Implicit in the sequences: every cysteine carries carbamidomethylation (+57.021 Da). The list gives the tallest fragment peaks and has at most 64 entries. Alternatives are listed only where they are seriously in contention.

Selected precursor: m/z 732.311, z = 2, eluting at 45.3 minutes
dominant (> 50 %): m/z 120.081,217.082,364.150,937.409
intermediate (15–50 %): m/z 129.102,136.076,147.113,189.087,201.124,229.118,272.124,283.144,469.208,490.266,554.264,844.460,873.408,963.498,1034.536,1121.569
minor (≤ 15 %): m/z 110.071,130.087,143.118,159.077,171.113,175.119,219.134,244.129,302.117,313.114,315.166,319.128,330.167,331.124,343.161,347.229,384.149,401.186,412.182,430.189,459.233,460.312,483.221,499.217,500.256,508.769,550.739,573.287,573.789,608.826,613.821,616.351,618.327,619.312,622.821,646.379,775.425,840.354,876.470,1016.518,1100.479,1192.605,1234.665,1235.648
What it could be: {"SEFYPGNDPM(+15.99)YK": "very strong, 99%"}
Modified residues: oxidation on M10
Molecular formula: C66H90N14O22S
Theoretical neutral mass: 1462.6075 Da
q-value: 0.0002
Protein: Phosphoglycerate mutase (Esi_0254_0031, D8LJG3)
Observed mass: 1462.607 Da
Interpreted peaks: y1 +K (147.113), y4 +PM(+15.99)Y (554.264), y7 +GND (840.354), y8 +P (937.409), y8 2+ (469.208), y9 +Y (1100.479), y9 2+ (550.739), b2 +SE (217.082), b3 +F (364.150), y1-H2O (129.102), y1-NH3 (130.087), y4-CH4SO (490.266), y8-CH4SO (873.408), a2 (189.087), int. PGND (384.149), imm(F) (120.081), imm(Y) (136.076)
Probable second peptide in the scan: GDVASASTEADLTVK [z=2] - b3 (272.124), b4 (343.161), y3 (347.229), y4 (460.312), y6 (646.379), y7 (775.425), y8 (876.470), y9 (963.498), y10 (1034.536), y11 (1121.569), y12 (1192.605)

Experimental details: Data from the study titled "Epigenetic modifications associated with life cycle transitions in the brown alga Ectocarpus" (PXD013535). The analysed material came from Ectocarpus siliculosus. The sample: strain: Ec32; material: histones from isolated nuclei; extract: acid-extracted histones, SDS-PAGE gel band, protease digest. Protein digestion was performed with trypsin. The spectra come from Q Exactive HF-X, and fragmentation was by HCD.